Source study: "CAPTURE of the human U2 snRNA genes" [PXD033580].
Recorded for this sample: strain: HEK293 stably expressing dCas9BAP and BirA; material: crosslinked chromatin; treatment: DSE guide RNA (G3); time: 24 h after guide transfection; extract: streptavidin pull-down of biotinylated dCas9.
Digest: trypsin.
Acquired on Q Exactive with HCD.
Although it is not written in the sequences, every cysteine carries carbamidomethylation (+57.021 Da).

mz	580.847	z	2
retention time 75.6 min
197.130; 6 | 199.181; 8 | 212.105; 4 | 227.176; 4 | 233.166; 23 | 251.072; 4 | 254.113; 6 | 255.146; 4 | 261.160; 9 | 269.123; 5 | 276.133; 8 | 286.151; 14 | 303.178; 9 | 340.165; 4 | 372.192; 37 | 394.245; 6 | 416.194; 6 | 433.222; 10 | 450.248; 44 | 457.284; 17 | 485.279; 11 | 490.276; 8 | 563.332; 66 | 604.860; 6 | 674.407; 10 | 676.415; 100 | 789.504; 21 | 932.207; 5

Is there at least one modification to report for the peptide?
Yes (cyclisation to pyroglutamate on the N-terminus).

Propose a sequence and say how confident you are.
[-17.0265]-QIFILLFQR
Probability: 99%

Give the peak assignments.
303.18 → y2
450.25 → y3
563.33 → y4
676.42 → y5
789.50 → y6
372.19 → b3
485.28 → b4
286.15 → y2-NH3
433.22 → y3-NH3
197.13 → a2
457.28 → a4
199.18 → internal IL-CO
227.18 → internal IL
233.17 → internal IF-CO
261.16 → internal IF
276.13 → internal FQ

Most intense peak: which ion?
The peak at m/z 676.415 is the ion y5, which here means the last 5 residues (LLFQR), charge 1+.

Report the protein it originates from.
Exportin-2 (CSE1L, P55060), residues 769 to 777.

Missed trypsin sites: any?
There are none.

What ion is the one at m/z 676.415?
m/z 676.415 is labelled y5, which refers to the last 5 residues (LLFQR), charge 1+.